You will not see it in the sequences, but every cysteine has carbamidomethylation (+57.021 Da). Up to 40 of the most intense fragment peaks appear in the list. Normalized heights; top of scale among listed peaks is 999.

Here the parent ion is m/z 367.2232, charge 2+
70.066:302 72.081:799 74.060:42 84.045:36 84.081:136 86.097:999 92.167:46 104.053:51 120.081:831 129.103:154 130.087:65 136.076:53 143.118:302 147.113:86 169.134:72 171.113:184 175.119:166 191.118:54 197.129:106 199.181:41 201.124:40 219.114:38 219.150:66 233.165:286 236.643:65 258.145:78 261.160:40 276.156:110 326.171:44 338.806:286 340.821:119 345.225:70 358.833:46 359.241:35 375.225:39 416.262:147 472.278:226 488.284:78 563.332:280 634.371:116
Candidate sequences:
1. LGFAGLR (low, 45%)
2. VAFAAVR (very low, 15%)
Precursor neutral mass: 732.432 Da
Explained peaks, taking the likeliest candidate: 86.097 immonium L/I | 120.081 immonium F | 143.118 a2 | 171.113 b2 | 175.119 y1 | 191.118 FA-CO internal | 219.114 FA internal | 345.225 y3 | 416.262 y4 | 563.332 y5

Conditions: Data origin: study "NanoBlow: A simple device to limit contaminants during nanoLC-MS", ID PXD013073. The sample was taken from Mus musculus. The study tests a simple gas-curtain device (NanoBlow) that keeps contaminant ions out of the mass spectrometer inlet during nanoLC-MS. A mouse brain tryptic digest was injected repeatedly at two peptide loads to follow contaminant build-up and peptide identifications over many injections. Recorded for this sample: material: brain tryptic digest; dose: 100 ng peptide injected. Proteolysis was carried out with trypsin. Fragmentation: HCD; instrument: Q Exactive.